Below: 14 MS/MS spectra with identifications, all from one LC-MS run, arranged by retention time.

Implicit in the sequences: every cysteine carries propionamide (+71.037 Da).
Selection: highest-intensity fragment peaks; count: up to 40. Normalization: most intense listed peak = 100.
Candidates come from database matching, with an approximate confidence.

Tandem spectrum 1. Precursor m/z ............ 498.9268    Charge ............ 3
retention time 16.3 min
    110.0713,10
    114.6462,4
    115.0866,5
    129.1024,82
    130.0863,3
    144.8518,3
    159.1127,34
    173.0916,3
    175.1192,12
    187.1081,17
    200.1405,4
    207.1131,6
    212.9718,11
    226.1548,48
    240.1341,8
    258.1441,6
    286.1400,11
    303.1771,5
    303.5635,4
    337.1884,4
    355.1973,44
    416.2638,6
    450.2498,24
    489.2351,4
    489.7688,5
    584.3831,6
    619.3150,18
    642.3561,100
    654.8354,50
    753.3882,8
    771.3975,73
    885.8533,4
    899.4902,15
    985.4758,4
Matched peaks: y(1) 175.12 | y(2) 303.18 | y(11) 2+ 619.32 | y(12) 2+ 654.84 | b(2) 187.11 | b(3) 258.14 | b(4) 355.20 | b(3)-H2O 240.13 | b(4)-H2O 337.19 | a(2) 159.11
Plausible peptides: {"SVAPRPPSSSPEQR": "strong, 90%"}
Bonds covered: 5 of 13
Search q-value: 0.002
From protein: Protein phosphatase 6 regulatory subunit 3 (PPP6R3, A0A3Q1MMR9)
Taxon: Bos taurus

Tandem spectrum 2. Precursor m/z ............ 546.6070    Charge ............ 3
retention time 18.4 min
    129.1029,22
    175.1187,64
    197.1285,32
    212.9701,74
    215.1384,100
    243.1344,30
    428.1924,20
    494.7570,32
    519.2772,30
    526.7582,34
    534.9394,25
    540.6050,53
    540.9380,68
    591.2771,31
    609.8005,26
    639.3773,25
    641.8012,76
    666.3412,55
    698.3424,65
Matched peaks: y(1) 175.12 | y(8) 2+ 526.76 | y(9) 2+ 591.28 | y(10) 2+ 641.80 | y(11) 2+ 698.34 | b(2) 243.13 | y(8)-CH4SO 2+ 494.76 | y(10)-CH4SO 2+ 609.80 | y(11)-CH4SO 2+ 666.34 | a(2) 215.14 | prec-H2O 3+ 540.61 | prec-H2O 3+ 13C 540.94
Plausible peptides: {"ELLTEKM[Oxidation]EETKDR": "strong, 90%"}
Bonds covered: 5 of 12
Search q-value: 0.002
From protein: Protein FAM210A (FAM210A, Q05B67)
Taxon: Bos taurus

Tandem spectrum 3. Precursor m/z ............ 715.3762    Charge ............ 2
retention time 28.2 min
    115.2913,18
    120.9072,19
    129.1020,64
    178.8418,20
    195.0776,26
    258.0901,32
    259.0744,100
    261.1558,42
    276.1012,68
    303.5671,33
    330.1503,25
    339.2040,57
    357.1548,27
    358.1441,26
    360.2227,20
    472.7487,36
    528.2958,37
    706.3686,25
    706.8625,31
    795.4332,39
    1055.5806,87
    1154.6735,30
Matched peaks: y(2) 261.16 | y(3) 360.22 | y(10) 1055.58 | y(10) 2+ 528.30 | b(2) 276.10 | b(2)-H2O 258.09 | b(2)-NH3 259.07 | b(3)-H2O 357.15 | b(3)-NH3 358.14 | prec-H2O 2+ 706.37 | prec-NH3 2+ 706.86 | int. PLQ 339.20
Plausible peptides: {"QM[Oxidation]VPLQASAQVKN": "strong, 90%"}
Bonds covered: 4 of 12
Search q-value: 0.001
From protein: Solute carrier family 22 member 6 (SLC22A6, Q864Z3)
Taxon: Bos taurus

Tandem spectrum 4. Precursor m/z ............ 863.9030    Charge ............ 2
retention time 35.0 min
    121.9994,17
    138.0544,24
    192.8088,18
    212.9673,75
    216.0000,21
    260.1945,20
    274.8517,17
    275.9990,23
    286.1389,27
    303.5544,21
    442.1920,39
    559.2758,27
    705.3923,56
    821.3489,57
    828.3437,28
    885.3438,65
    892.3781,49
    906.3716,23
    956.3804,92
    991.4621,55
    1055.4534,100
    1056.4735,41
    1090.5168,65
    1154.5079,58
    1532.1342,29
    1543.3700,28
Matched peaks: y(8) 885.34 | y(9) 956.38 | y(10) 1055.45 | y(11) 1154.51 | b(3) 286.14 | y(8)-CH4SO 821.35 | y(9)-CH4SO 892.38 | y(11)-CH4SO 1090.52 | b(5)-H2O 442.19
Plausible peptides: {"IGDSSIVVAGGM[Oxidation]ENM[Oxidation]SK": "strong, 90%"}
Bonds covered: 5 of 16
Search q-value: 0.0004
From protein: Acetyl-CoA acetyltransferase 2 (ACAT2, Q17QI3)
Taxon: Bos taurus

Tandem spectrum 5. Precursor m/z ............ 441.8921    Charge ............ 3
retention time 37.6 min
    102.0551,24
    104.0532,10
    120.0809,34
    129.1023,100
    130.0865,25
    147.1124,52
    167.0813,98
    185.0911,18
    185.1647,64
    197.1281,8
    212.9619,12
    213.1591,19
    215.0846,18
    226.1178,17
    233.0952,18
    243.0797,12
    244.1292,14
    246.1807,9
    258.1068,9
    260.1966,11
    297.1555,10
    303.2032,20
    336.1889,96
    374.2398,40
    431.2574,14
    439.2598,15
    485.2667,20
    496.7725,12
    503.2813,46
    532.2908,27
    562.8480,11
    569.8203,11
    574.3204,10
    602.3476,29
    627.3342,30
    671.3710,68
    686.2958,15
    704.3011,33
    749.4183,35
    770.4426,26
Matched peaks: y(1) 147.11 | y(2) 246.18 | y(3) 303.20 | y(4) 374.24 | y(5) 503.28 | y(6) 602.35 | y(7) 749.42 | y(8) 2+ 439.26 | y(9) 2+ 496.77 | y(10) 2+ 532.29 | y(1)-H2O 129.10 | y(1)-NH3 130.09 | y(5)-H2O 485.27 | b(2)-H2O 243.08 | b(6)-H2O 704.30 | a(1) 102.06 | a(2) 233.10 | int. DK 244.13 | int. EAG 258.11 | imm(M) 104.05 | imm(F) 120.08
Plausible peptides: {"EMADKFVEAGVK": "very strong, 99%"}
Bonds covered: 10 of 11
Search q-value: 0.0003
From protein: Serine/threonine-protein phosphatase CPPED1 (CPPED1, Q58DC0)
Taxon: Bos taurus

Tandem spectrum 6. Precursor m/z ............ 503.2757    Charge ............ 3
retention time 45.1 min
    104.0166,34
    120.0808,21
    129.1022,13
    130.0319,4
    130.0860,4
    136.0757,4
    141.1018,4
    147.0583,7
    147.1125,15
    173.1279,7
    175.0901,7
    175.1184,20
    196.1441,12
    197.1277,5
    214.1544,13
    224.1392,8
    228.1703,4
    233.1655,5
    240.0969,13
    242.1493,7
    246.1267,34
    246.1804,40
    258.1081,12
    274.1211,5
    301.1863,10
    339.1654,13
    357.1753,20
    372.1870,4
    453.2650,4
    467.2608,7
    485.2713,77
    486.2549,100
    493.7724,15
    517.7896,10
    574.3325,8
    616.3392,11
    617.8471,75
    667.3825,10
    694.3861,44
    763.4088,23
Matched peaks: y(1) 175.12 | y(8) 2+ 517.79 | y(9) 2+ 574.33 | y(10) 2+ 617.85 | y(11) 2+ 667.38 | b(2) 274.12 | a(1) 147.06 | a(2) 246.13 | imm(Y) 136.08
Plausible peptides: {"CVSIQYLEAVRR": "strong, 90%"}
Bonds covered: 5 of 11
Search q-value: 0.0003
From protein: N-acyl-aliphatic-L-amino acid amidohydrolase (ACY1, F1MR63)
Taxon: Bos taurus

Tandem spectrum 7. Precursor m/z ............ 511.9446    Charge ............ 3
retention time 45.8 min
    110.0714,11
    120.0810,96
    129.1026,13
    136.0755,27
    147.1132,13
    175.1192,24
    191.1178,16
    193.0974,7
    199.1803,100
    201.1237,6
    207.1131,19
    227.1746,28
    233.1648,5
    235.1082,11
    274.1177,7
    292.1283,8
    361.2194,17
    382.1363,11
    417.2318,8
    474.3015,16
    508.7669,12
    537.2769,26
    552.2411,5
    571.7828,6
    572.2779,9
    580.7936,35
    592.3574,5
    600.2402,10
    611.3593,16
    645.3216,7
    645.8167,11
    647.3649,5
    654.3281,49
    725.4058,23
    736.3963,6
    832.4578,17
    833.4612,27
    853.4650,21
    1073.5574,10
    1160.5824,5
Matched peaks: y(1) 175.12 | y(3) 361.22 | y(4) 474.30 | y(5) 611.36 | y(6) 725.41 | y(7) 853.47 | y(8) 2+ 508.77 | y(9) 1073.56 | y(9) 2+ 537.28 | y(10) 1160.58 | y(10) 2+ 580.79 | y(11) 2+ 654.33 | b(2) 227.17 | y(10)-H2O 2+ 571.78 | y(10)-NH3 2+ 572.28 | y(11)-H2O 2+ 645.32 | y(11)-NH3 2+ 645.82 | a(2) 199.18 | int. LS 201.12 | int. FS-CO 207.11 | int. FS 235.11 | int. YQ 292.13 | imm(H) 110.07 | imm(F) 120.08 | imm(Y) 136.08
Plausible peptides: {"LIFSGYQNHLSVR": "very strong, 99%"}
Bonds covered: 10 of 12
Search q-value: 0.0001
From protein: CLN6 transmembrane ER protein (CLN6, A0AAA9TZ83)
Taxon: Bos taurus

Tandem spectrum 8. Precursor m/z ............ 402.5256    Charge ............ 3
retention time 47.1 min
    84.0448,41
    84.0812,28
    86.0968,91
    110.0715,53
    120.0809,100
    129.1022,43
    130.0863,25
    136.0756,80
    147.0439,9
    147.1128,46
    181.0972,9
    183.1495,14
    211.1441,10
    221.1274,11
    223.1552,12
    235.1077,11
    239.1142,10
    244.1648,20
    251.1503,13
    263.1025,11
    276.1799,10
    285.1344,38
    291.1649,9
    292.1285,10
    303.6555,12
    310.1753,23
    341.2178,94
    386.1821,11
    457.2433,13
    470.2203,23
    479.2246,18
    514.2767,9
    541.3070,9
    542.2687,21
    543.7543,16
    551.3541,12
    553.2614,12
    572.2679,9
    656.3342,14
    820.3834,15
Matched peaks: y(1) 147.11 | y(2) 310.18 | y(3) 457.24 | y(4) 572.27 | y(6) 820.38 | y(7) 2+ 479.22 | b(3) 386.18 | y(1)-H2O 129.10 | y(1)-NH3 130.09 | y(7)-H2O 2+ 470.22 | y(8)-H2O 2+ 543.75 | a(2) 221.13 | int. FD-CO 235.11 | int. HT 239.11 | int. FD 263.10 | int. FH 285.13 | imm(K-NH3) 84.08 | imm(H) 110.07 | imm(F) 120.08 | imm(Y) 136.08
Plausible peptides: {"TFHTFDFYK": "very strong, 99%"}
Bonds covered: 6 of 8
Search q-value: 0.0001
From protein: Large ribosomal subunit protein mL38 (MRPL38, Q3ZBF3)
Taxon: Bos taurus

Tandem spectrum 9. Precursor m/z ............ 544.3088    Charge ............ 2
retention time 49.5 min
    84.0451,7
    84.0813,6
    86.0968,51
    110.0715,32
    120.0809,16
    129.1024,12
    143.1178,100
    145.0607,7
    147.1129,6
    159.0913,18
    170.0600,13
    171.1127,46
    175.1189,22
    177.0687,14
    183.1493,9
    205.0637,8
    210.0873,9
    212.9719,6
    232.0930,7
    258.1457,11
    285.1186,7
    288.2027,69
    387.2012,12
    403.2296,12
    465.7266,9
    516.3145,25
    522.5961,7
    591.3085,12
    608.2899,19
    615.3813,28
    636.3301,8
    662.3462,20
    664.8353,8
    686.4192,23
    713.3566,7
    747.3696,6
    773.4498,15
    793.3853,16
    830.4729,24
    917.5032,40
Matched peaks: y(1) 175.12 | y(2) 288.20 | y(3) 403.23 | y(4) 516.31 | y(5) 615.38 | y(6) 686.42 | y(7) 773.45 | y(8) 830.47 | y(9) 917.50 | b(2) 171.11 | b(3) 258.15 | a(2) 143.12 | int. SG 145.06 | int. SGS 232.09 | imm(L/I) 86.10
Plausible peptides: {"GLSGSAVLDLR": "very strong, 99%"}
Bonds covered: 9 of 10
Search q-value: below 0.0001

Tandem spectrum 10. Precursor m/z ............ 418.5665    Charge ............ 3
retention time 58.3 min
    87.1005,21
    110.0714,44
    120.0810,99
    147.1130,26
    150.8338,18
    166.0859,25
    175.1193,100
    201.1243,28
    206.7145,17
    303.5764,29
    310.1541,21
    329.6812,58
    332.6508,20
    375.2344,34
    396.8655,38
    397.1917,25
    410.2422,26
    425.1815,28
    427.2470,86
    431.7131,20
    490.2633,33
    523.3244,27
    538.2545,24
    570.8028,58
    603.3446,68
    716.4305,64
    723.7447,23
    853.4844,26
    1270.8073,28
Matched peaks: y(1) 175.12 | y(3) 375.23 | y(4) 490.26 | y(5) 603.34 | y(6) 716.43 | y(7) 853.48 | y(7) 2+ 427.25 | y(10) 2+ 570.80 | b(5) 538.25 | a(2) 201.12 | imm(H) 110.07
Plausible peptides: {"IDTAHLLDSIR": "very strong, 99%"}
Bonds covered: 7 of 10
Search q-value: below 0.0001
From protein: 2-(3-amino-3-carboxypropyl)histidine synthase subunit 1 (DPH1, Q3SYT1)
Taxon: Bos taurus

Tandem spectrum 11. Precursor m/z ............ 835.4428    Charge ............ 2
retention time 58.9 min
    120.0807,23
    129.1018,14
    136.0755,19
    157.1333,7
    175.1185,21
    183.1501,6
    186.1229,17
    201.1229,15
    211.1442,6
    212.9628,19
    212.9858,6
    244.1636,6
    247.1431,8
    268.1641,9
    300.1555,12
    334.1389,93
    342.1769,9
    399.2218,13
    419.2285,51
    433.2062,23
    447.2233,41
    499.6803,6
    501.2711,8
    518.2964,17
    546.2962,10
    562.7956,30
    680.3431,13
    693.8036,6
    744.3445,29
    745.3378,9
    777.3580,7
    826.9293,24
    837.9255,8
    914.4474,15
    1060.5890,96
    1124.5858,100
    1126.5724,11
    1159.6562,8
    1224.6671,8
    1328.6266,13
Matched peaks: y(1) 175.12 | y(6) 744.34 | y(8) 914.45 | y(10) 1124.59 | y(10) 2+ 562.80 | b(3) 334.14 | b(4) 447.22 | b(5) 546.30 | y(6)-CH4SO 680.34 | y(10)-CH4SO 1060.59 | y(11)-CH4SO 1159.66 | a(4) 419.23 | a(5) 518.30 | prec-NH3 2+ 826.93 | int. PL-CO 183.15 | int. PL 211.14 | int. PLG 268.16 | int. ADI 300.16 | int. ADIV 399.22 | imm(F) 120.08
Plausible peptides: {"FADIVPLGLPHM[Oxidation]TSR": "strong, 90%"}
Bonds covered: 6 of 14
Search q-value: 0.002

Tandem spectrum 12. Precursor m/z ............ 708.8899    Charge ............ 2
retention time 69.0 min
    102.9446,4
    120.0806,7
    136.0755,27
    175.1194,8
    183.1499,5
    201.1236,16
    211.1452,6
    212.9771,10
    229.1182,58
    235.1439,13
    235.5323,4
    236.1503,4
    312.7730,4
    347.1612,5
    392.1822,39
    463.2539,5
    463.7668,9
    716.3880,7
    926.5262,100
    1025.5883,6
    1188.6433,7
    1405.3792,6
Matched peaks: y(1) 175.12 | y(6) 716.39 | y(8) 926.53 | y(8) 2+ 463.77 | y(9) 1025.59 | y(10) 1188.64 | b(2) 229.12 | b(3) 392.18 | a(2) 201.12 | int. PL-CO 183.15 | int. PL 211.15 | imm(Y) 136.08
Plausible peptides: {"VEYVPLVEEALR": "strong, 90%"}
Bonds covered: 5 of 11
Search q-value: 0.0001
From protein: Acyl-CoA synthetase short-chain family member 3, mitochondrial (ACSS3, A7MB45)
Taxon: Bos taurus

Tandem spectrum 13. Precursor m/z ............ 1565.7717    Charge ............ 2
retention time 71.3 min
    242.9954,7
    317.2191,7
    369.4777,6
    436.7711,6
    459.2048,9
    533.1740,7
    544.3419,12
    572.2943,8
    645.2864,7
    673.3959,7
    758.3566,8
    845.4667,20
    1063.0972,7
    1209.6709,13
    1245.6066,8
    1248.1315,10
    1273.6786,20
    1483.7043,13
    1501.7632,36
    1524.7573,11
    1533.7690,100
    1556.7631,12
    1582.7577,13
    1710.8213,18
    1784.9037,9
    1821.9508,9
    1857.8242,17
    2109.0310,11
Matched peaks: y(3) 317.22 | y(5) 544.34 | y(6) 673.40 | y(8) 845.47 | y(12) 1273.68 | y(16) 1784.90 | b(4) 459.20 | b(5) 572.29 | b(11) 1245.61 | b(13) 1483.70 | b(14) 1582.76 | b(15) 1710.82 | y(17)-CH4SO 1821.95 | prec-CH4SO 2+ 1533.77 | prec-H2O 2+ 1556.76
Plausible peptides: {"LEDTLWTGLTDTHVQM[Oxidation]PM[Oxidation]AITAENLAVK": "strong, 90%"}
Bonds covered: 12 of 27
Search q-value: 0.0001
From protein: 3-ketoacyl-CoA thiolase, mitochondrial (ACAA2, Q3T0R7)
Taxon: Bos taurus

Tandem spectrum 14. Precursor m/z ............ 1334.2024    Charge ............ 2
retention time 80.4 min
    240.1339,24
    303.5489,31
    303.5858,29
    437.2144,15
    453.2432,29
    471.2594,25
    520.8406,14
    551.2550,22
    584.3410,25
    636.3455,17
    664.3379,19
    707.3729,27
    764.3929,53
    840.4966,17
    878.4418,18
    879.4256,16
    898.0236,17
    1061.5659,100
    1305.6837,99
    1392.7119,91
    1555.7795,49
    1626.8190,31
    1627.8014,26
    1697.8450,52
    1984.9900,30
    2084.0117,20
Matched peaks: y(6) 707.37 | y(7) 764.39 | y(10) 1061.57 | y(12) 1305.68 | y(13) 1392.71 | y(14) 1555.78 | y(15) 1626.82 | y(16) 1697.85 | y(19) 1984.99 | b(6) 471.26 | b(7) 584.34 | b(6)-H2O 453.24
Plausible peptides: {"GGGSIVIVSSIAAYSPFPSLGPYNVSK": "strong, 90%"}
Bonds covered: 11 of 26
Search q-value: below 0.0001
From protein: Dehydrogenase/reductase SDR family member 4 (DHRS4, Q8SPU8)
Taxon: Bos taurus

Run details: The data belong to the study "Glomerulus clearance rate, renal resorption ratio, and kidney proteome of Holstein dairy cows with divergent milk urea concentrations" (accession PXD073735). Organism(s): Bos taurus. The sample: strain: German Holstein; material: kidney cortex and medulla; medium: total mixed ration, 15% crude protein. The peptides come from proteins digested with trypsin. MS/MS acquired on Q Exactive HF.